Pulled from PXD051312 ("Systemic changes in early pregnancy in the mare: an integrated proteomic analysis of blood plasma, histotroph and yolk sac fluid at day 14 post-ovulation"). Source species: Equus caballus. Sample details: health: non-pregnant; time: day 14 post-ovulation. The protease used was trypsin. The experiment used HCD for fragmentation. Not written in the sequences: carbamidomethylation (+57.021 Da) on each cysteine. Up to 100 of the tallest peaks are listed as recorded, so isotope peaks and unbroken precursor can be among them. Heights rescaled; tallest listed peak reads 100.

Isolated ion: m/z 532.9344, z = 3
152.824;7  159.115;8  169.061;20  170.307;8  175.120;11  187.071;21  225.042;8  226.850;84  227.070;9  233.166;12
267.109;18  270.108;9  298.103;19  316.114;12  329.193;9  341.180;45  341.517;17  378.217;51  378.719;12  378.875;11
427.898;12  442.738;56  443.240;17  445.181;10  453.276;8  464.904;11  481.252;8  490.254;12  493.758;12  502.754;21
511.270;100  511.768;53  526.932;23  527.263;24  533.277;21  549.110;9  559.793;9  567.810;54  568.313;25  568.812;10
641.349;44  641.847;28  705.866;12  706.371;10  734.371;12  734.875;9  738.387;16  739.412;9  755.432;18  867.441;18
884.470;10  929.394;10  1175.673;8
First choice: EGEFLHEGGGVRGPR (secure)
Intensity explained: 67%
Bond coverage: 9 of 14
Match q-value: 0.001
Protein match: Fibrinogen alpha chain (FGA, A0A3Q2HTG2)
Position in protein: 21-35
Precursor neutral mass: 1595.781 Da
Specificity: one end was not made by the enzyme
Order not fixed by the main ion series: G8-R12, G13-P14
Peaks accounted for:
- 175.120: y1
- 329.193: y3
- 755.432: y8
- 378.217: y8^2+
- 884.470: y9
- 442.738: y9^2+
- 511.270: y10^2+
- 567.810: y11^2+
- 641.349: y12^2+
- 427.898: y12^3+
- 705.866: y13^2+
- 734.371: y14^2+
- 187.071: b2
- 316.114: b3
- 867.441: y9-NH3
- 502.754: y10-NH3^2+
- 169.061: b2-H2O
- 298.103: b3-H2O
- 526.932: precursor-H2O^3+
- 267.109: internal HE
- 527.263: internal EFLH
- 378.719: y8^2+ isotope
- 443.240: y9^2+ isotope
- 511.768: y10^2+ isotope
- 568.313: y11^2+ isotope
- 568.812: y11^2+ 2nd isotope
- 641.847: y12^2+ isotope
- 706.371: y13^2+ isotope
- 734.875: y14^2+ isotope